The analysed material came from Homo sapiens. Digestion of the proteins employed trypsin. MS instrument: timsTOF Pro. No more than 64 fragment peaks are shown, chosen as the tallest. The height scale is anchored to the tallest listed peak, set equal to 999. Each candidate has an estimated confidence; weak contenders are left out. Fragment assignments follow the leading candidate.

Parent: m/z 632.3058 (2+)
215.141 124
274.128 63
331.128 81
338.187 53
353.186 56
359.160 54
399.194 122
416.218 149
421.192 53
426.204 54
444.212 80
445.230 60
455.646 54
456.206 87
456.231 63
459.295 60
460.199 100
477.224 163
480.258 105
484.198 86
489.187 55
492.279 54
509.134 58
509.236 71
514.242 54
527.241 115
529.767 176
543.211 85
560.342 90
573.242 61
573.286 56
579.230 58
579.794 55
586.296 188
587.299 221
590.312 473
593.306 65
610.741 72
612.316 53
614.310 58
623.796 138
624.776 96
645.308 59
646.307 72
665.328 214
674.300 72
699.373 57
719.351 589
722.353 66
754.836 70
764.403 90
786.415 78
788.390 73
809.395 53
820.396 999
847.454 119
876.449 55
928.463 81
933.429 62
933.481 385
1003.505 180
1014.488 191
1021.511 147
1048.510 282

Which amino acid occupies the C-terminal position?
Arginine (R)

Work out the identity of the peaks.
477.224 -> y3 +C[+71.0371]QR, 590.312 -> y4 +I, 719.351 -> y5 +E, 820.396 -> y6 +T, 933.481 -> y7 +L, 1048.510 -> y8 +D, 331.128 -> b4, 444.212 -> b5 +L, 674.300 -> b7 +TE, 460.199 -> y3-NH3, 573.286 -> y4-NH3, 579.794 -> y10-H2O++, 426.204 -> b5-H2O, 527.241 -> b6-H2O, 646.307 -> a7, 623.796 -> precursor-NH3++, 215.141 -> int. LT

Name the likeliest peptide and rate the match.
SGADLTEIC[+71.0371]QR
Match probability: 0.99
Could also be: none

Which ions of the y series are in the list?
y3, y4, y5, y6, y7 and y8.

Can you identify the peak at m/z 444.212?
The peak at m/z 444.212 is assigned to b5, which represents the first 5 residues (SGADL), charge 1+.

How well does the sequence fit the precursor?
Referenced to the computed m/z of 632.3035, the error is +3.6 ppm.

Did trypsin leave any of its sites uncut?
Missed sites: 0.